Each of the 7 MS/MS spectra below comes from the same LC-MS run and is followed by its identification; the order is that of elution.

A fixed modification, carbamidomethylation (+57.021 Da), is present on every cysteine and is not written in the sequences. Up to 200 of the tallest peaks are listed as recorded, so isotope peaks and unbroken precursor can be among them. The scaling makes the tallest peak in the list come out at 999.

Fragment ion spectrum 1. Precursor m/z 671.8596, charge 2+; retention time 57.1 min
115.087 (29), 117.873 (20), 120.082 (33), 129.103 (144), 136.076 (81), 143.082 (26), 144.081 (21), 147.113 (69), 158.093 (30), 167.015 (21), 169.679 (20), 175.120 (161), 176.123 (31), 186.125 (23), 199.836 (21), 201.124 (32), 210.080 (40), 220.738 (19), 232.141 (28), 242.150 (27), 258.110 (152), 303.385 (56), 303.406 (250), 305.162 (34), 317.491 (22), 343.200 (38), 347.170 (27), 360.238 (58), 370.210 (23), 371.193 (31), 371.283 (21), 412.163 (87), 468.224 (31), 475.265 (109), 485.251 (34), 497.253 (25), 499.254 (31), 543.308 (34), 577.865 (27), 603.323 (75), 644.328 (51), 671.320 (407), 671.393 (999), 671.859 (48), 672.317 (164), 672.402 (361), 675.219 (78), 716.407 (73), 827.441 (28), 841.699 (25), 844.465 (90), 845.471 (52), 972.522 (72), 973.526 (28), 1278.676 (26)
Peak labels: b3 (258.110), y1-H2O (129.103), y4 (475.265), y7 (844.465), y5 (603.323), y6 (716.407), y8 (972.522), y1 (147.113), y3 (360.238), y7 13C (845.471), prec++ (671.859), a4 (343.200), y9++ (543.308), b5 (499.254), b4 (371.193), a2 (115.087), y8 13C (973.526), y7-NH3 (827.441), b2 (143.082), internal LQQ (370.210)
Candidates: {"AADLQQLQN(deam)GRK": "confident, 99%"}
Elemental formula: C55H95N19O20; Bond coverage: 9 of 11; Neutral mass: 1341.705 Da

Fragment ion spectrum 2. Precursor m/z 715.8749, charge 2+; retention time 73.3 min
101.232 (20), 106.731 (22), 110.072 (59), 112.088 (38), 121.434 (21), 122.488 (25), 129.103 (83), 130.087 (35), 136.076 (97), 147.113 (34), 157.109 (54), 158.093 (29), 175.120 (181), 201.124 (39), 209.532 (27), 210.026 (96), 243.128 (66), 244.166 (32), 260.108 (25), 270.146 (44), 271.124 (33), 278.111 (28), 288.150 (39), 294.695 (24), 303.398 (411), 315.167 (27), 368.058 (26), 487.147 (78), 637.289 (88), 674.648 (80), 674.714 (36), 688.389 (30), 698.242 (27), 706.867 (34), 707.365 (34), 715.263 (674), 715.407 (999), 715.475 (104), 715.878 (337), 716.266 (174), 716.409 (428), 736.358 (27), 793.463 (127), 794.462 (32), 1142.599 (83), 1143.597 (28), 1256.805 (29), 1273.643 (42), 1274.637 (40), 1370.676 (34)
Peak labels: y1 (175.120), y7 (793.463), immonium Y (136.076), b5 (637.289), y10 (1142.599), immonium H (110.072), y1-H2O (157.109), y11 (1273.643), y11 13C (1274.637), b2 (288.150), immonium R-NH3 (112.088), prec-NH3++ 13C (707.365), prec-NH3++ (706.867), b2-NH3 (271.124), y7 13C (794.462), y1-NH3 (158.093), y10 13C (1143.597), b6 (736.358)
Candidates: {"RMPHDVVLSGYR via the M+1 peak": "probable, 90%"}
Elemental formula: C62H100N20O17S; Bond coverage: 5 of 11; Neutral mass: 1429.735 Da (M+1 peak)

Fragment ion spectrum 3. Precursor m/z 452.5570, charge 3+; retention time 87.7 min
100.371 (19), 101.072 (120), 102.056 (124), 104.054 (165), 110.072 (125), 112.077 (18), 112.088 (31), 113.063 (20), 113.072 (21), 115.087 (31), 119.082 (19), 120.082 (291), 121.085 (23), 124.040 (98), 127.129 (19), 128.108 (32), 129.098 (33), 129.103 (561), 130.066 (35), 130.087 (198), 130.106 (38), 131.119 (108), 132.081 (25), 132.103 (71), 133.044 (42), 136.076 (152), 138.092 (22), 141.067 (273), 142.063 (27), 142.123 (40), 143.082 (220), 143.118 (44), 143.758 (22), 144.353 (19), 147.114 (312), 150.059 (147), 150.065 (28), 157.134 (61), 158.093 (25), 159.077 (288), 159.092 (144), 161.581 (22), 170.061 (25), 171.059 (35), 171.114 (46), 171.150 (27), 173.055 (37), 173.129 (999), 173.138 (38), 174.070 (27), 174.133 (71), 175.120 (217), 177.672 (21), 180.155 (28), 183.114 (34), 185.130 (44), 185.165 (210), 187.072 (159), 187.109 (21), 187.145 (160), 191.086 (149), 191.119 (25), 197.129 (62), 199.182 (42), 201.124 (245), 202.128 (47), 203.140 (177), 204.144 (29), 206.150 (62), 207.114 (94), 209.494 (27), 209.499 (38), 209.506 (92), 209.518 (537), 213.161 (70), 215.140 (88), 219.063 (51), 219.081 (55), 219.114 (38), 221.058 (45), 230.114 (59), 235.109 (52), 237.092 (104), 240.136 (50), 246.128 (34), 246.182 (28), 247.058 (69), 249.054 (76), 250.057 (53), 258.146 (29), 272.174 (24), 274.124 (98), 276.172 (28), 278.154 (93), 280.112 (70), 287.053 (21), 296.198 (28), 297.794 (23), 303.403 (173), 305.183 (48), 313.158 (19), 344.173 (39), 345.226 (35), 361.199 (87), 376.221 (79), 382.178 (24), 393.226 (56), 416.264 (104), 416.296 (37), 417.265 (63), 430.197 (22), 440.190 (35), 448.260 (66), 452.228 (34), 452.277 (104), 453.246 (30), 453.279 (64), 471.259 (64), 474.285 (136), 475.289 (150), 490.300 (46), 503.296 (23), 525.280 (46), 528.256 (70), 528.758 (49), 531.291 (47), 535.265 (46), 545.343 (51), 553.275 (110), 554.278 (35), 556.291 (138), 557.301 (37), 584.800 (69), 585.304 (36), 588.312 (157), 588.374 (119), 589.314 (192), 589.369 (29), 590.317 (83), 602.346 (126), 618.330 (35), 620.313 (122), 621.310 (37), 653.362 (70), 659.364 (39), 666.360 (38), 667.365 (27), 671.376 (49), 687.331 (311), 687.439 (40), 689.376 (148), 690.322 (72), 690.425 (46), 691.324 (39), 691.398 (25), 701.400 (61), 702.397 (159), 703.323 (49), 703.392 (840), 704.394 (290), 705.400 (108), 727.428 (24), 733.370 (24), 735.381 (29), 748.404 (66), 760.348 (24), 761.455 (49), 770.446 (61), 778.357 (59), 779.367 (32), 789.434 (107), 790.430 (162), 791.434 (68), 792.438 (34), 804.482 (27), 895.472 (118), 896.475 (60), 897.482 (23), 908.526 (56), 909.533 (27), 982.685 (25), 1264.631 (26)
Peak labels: y1-H2O (129.103), y1 (147.114), immonium F (120.082), a2 (159.077), y1-NH3 (130.087), immonium M (104.054), b2 (187.072), immonium E (102.056), y6 (620.313), y8 (895.472), y2 (278.154), y9++ (528.256), y10++ (584.800), y7 (748.404), y4 (448.260), y8 13C (896.475), y9++ 13C (528.758), immonium C(cam) (133.044), y1-H2O 13C (130.106), y6 13C (621.310), y10++ 13C (585.304), immonium F 13C (121.085), y8 13C2 (897.482)
Candidates: {"GELCFKGDGIMK via the M+1 peak": "confident, 98%"}
Elemental formula: C58H95N15O18S2; Bond coverage: 8 of 11; Neutral mass: 1354.649 Da (M+1 peak)

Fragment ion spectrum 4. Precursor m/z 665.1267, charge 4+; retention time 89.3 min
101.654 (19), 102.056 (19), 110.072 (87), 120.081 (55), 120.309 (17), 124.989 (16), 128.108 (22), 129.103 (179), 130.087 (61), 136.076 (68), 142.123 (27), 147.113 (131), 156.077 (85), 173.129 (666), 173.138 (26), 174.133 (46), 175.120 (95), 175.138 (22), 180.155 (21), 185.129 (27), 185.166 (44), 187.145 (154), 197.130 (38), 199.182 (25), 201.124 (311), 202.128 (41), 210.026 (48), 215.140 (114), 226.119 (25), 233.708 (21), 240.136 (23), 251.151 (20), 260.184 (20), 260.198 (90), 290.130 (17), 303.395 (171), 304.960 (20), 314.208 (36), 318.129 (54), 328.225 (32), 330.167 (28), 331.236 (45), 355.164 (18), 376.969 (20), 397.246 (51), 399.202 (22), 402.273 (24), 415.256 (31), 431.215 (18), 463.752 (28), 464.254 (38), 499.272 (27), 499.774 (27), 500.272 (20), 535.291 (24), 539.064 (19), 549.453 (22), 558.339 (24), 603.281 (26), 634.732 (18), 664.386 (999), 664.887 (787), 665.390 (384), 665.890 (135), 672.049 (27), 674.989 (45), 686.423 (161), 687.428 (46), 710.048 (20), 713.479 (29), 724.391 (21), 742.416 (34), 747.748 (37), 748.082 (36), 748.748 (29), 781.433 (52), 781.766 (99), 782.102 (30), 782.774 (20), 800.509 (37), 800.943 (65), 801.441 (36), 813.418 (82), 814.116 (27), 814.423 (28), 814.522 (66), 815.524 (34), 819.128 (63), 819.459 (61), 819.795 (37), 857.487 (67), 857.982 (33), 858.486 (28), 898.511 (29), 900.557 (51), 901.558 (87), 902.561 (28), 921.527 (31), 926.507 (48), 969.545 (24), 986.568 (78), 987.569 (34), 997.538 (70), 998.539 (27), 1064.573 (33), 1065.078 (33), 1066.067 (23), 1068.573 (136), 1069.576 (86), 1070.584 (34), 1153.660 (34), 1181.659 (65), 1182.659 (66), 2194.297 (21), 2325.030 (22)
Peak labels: a2 (173.129), b2 (201.124), y6 (686.423), y21+++ 13C (781.766), y1 (175.120), y9 (986.568), y15++ (857.487), y7 (814.522), b22-H2O++ (1182.659), y14++ (800.943), y22+++ (819.128), y22+++ 13C (819.459), y21+++ (781.433), b4-H2O (397.246), y6 13C (687.428), a2 13C (174.133), b2 13C (202.128), y22+++ 13C2 (819.795), y20+++ (747.748), y20+++ 13C (748.082), y14++ 13C (801.441), b3 (314.208), y7 13C (815.524), y9 13C (987.569), y15++ 13C (857.982), y19++ 13C (1065.078), y19++ (1064.573), internal IIT (328.225), y16++ (921.527), b4 (415.256), y21+++ 13C2 (782.102), y15++ 13C2 (858.486), internal TLD (330.167), y9-NH3 (969.545), y19+++ (710.048), immonium E (102.056)
Candidates: {"SIITLDGNKLTQEQKGDKPTTIVR via the M+2 peak": "probable, 90%"}
Elemental formula: C114H199N33O39; Bond coverage: 11 of 23; Neutral mass: 2656.478 Da (M+2 peak)

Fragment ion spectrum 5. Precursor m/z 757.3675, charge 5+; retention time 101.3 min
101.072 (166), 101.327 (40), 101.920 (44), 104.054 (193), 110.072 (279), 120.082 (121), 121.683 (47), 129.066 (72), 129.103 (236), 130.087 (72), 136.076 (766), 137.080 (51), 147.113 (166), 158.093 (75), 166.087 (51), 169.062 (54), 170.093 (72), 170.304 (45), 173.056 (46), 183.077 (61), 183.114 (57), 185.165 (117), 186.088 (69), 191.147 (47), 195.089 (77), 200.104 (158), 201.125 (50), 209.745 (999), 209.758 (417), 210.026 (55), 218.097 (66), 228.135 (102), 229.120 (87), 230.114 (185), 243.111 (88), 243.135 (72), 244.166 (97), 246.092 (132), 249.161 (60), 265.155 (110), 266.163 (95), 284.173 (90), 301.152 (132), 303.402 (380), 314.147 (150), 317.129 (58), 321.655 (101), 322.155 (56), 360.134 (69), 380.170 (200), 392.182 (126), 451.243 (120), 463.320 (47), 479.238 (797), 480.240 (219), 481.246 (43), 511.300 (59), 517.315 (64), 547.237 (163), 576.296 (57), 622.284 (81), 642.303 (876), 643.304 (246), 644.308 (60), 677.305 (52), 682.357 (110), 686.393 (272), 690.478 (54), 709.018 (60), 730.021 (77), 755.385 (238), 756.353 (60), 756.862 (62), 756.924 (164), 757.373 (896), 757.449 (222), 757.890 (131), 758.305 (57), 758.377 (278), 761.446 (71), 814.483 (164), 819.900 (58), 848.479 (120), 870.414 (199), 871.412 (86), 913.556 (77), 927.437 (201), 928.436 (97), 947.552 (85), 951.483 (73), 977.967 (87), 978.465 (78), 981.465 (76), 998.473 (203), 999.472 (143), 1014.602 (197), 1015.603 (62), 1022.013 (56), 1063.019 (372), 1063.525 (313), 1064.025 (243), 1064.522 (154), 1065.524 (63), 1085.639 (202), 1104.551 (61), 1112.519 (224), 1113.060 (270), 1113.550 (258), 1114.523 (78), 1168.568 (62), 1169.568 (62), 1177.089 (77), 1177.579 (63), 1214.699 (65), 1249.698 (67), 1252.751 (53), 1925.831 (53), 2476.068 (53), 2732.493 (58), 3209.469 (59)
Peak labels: b6 (642.303), b5 (479.238), immonium Y (136.076), y19++ (1063.019), y19++ 13C (1063.525), immonium H (110.072), b6 13C (643.304), y19++ 13C2 (1064.025), b7 (755.385), y1-H2O (129.103), b11 (1112.519), b5 13C (480.240), b10 (998.473), b9 (927.437), b4 (380.170), b8 (870.414), immonium M (104.054), immonium Q (101.072), y1 (147.113), internal AQ (200.104), y19++ 13C3 (1064.522), internal NAQ (314.147), b10 13C (999.472), internal NM (246.092), internal YLD (392.182), a5 (451.243), y7 (848.479), internal QV (228.135), b6++ (321.655), b9 13C (928.436), y2-H2O (266.163), y2 (284.173), internal GGQ (243.111), internal LD (229.120), y17++ (977.967), b8 13C (871.412), y8 (947.552), b12++ (622.284), y17++ 13C (978.465), b2 (195.089), internal GQ-CO (158.093), internal GA (129.066), y1-NH3 (130.087), y6 (761.446), internal GQ (186.088), internal NMN (360.134), internal NM-CO (218.097), y19+++ (709.018), b6 13C2 (644.308), y4 (511.300), internal ANM (317.129), y15++ (819.900), b6++ 13C (322.155), immonium Y 13C (137.080), internal LD-CO (201.125), internal DG (173.056), b5 13C2 (481.246)
Candidates: {"HGGQVYLDGANMNAQVGLCRPGDYGSDVSHLNLHK via the M+3 peak": "probable, 95%"}
Elemental formula: C160H247N51O52S2; Bond coverage: 19 of 34; Neutral mass: 3781.801 Da (M+3 peak)

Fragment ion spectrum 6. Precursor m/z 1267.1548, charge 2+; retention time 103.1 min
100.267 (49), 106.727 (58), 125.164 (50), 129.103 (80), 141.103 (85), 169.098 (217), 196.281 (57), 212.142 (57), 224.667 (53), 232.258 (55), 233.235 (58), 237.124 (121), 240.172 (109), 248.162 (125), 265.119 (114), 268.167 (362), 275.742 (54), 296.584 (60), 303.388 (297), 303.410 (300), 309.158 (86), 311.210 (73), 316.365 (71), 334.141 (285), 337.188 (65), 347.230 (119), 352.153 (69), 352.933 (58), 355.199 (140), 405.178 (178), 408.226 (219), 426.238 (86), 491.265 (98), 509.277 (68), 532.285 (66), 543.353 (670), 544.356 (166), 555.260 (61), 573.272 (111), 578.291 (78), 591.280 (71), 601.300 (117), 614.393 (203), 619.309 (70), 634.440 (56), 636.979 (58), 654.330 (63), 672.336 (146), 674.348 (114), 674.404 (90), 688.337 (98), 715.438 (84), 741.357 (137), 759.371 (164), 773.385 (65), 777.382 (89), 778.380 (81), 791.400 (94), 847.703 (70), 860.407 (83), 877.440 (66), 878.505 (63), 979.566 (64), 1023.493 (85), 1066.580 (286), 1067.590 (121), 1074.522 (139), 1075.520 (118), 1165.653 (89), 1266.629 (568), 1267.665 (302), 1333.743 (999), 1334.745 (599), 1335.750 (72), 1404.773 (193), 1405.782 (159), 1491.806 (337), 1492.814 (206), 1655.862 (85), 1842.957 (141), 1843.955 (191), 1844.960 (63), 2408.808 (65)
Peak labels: y13 (1333.743), y5 (543.353), y13 13C (1334.745), internal PAV (268.167), y15 (1491.806), y10 (1066.580), b3-H2O (334.141), internal AP (169.098), y15 13C (1492.814), y6 (614.393), y14 (1404.773), y18 13C (1843.955), b4-H2O (405.178), y5 13C (544.356), b8-H2O (759.371), y14 13C (1405.782), b7-H2O (672.336), y18 (1842.957), internal PAVS (355.199), y2 (248.162), y10 13C (1067.590), a2 (237.124), y3 (347.230), b2 (265.119), b6-H2O (573.272), b8 (777.382), y11 (1165.653), internal AP-CO (141.103), b10-H2O (1023.493), y7 (715.438), b8 13C (778.380), y1-H2O (129.103), y13 13C2 (1335.750), b6 (591.280), internal PAVSTY (619.309), b3 (352.153), y8 (878.505), y18 13C2 (1844.960)
Candidates: {"TYSAPAVSTYSAPAVSTYTAPVVTK via the M+1 peak": "confident, 99%"}
Elemental formula: C115H178N26O38; Bond coverage: 16 of 24; Neutral mass: 2532.295 Da (M+1 peak)

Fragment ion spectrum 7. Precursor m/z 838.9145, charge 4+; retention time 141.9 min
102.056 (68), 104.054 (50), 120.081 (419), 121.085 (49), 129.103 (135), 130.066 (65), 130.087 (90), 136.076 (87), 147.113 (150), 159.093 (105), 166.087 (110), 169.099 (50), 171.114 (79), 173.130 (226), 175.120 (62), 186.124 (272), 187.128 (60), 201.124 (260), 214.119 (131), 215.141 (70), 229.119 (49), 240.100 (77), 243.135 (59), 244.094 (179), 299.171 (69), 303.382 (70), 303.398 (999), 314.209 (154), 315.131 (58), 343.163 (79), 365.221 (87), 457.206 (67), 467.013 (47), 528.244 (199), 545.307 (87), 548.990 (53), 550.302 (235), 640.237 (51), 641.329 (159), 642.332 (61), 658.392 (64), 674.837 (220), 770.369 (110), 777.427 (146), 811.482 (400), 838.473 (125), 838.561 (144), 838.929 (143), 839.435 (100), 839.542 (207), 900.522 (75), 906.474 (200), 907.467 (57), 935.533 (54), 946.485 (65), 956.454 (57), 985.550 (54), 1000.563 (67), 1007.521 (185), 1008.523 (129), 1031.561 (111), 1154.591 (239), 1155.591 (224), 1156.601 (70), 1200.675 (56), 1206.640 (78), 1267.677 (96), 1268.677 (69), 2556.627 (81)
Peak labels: immonium F (120.081), a2 (186.124), y10 (1154.591), y5 (550.302), y10 13C (1155.591), y8 (906.474), b5 (528.244), y9 (1007.521), b6 (641.329), y1 (147.113), y7 (777.427), y1-H2O (129.103), b2 (214.119), y9 13C (1008.523), b7 (770.369), immonium W (159.093), y11 (1267.677), y1-NH3 (130.087), y3 (365.221), internal VDQ (343.163), y10 13C2 (1156.601), internal QGL (299.171), y11 13C (1268.677), immonium E (102.056), b4 (457.206), b6 13C (642.332), a2 13C (187.128), internal DQA (315.131), b8 (956.454), immonium F 13C (121.085)
Candidates: {"NVDQAIEWNNEVEQGLSSAIFTENIGQAFK via the M+1 peak": "probable, 85%"}
Elemental formula: C147H223N39O51; Bond coverage: 14 of 29; Neutral mass: 3351.629 Da (M+1 peak)

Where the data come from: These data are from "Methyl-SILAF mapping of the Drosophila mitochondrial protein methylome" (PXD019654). Material from Drosophila melanogaster was analysed. Protein digestion was performed with trypsin. The peptide ions were fragmented by HCD.